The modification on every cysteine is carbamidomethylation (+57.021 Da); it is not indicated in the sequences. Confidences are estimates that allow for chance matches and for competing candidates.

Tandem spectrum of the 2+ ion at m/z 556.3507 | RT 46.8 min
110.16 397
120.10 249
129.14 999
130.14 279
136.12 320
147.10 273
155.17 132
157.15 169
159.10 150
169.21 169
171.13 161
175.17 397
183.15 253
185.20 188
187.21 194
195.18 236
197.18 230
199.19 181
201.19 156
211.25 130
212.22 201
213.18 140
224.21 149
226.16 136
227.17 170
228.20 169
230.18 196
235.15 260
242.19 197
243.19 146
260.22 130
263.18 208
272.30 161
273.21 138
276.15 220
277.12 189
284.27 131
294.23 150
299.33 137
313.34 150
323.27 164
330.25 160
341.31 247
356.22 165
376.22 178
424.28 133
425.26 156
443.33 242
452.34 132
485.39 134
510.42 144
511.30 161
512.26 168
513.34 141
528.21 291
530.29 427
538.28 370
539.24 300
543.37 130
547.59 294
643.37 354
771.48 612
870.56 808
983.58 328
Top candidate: KLVQIGNALR [very strong]
Monoisotopic mass: 1110.6873 Da; Error: -0.4 ppm; Matched intensity: 30%; Source protein: Uncharacterized protein (SPN3US_0021, G5DEB4)
What each peak is:
110.16 397 none
120.10 249 none
129.14 999 none
130.14 279 none
136.12 320 none
147.10 273 none
155.17 132 none
157.15 169 y1-H2O
159.10 150 none
169.21 169 none
171.13 161 none
175.17 397 y1
183.15 253 none
185.20 188 none
187.21 194 none
195.18 236 none
197.18 230 none
199.19 181 none
201.19 156 none
211.25 130 none
212.22 201 none
213.18 140 none
224.21 149 b2-H2O
226.16 136 none
227.17 170 none
228.20 169 none
230.18 196 none
235.15 260 none
242.19 197 b2
243.19 146 none
260.22 130 none
263.18 208 none
272.30 161 none
273.21 138 none
276.15 220 none
277.12 189 none
284.27 131 none
294.23 150 none
299.33 137 none
313.34 150 a3
323.27 164 b3-H2O
330.25 160 none
341.31 247 b3
356.22 165 none
376.22 178 none
424.28 133 none
425.26 156 none
443.33 242 none
452.34 132 b4-NH3
485.39 134 none
510.42 144 none
511.30 161 none
512.26 168 none
513.34 141 none
528.21 291 none
530.29 427 y5
538.28 370 none
539.24 300 none
543.37 130 none
547.59 294 precursor-H2O²⁺
643.37 354 y6
771.48 612 y7
870.56 808 y8
983.58 328 y9

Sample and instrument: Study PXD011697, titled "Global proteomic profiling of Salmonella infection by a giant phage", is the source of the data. Source organism: Salmonella phage SPN3US. Sample conditions: material: cells; medium: M9CA medium with glucose. Digest: trypsin. MS/MS acquired on Orbitrap Fusion Lumos. Fragment masses are of low resolution, good to about 0.5 m/z.